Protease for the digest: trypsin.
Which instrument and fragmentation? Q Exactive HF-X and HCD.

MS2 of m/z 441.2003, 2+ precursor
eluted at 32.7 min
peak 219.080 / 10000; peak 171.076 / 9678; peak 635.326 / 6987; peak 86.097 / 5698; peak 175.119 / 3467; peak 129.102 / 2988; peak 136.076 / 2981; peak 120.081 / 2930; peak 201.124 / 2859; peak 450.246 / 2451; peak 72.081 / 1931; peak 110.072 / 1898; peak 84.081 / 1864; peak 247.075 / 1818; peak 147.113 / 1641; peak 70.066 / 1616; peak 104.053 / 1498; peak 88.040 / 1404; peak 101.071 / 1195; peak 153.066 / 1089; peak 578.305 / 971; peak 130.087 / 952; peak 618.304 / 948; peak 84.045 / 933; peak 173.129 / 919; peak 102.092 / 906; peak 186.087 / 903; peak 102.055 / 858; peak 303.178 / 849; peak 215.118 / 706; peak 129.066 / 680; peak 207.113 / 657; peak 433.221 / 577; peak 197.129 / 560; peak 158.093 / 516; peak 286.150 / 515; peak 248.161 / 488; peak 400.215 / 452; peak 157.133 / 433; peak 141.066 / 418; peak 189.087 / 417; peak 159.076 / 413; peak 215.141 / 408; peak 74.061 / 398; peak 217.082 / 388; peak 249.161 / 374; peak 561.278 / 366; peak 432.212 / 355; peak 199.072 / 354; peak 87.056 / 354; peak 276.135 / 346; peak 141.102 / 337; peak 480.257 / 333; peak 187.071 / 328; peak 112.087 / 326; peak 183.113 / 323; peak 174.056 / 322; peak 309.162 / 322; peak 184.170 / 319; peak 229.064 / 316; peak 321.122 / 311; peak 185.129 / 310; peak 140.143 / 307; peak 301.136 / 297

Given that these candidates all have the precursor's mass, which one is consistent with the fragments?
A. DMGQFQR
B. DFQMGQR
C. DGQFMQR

A, which is DMGQFQR.

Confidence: 99%
Annotation:
175.119,y1+
303.178,y2+
450.246,y3+
578.305,y4+
635.326,y5+
247.075,b2+
158.093,y1-NH3+
286.150,y2-NH3+
433.221,y3-NH3+
561.278,y4-NH3+
618.304,y5-NH3+
229.064,b2-H2O+
88.040,a1+
219.080,a2+
186.087,GQ internal
276.135,QF internal
84.045,immonium Q-NH3
101.071,immonium Q
104.053,immonium M
112.087,immonium R-NH3
120.081,immonium F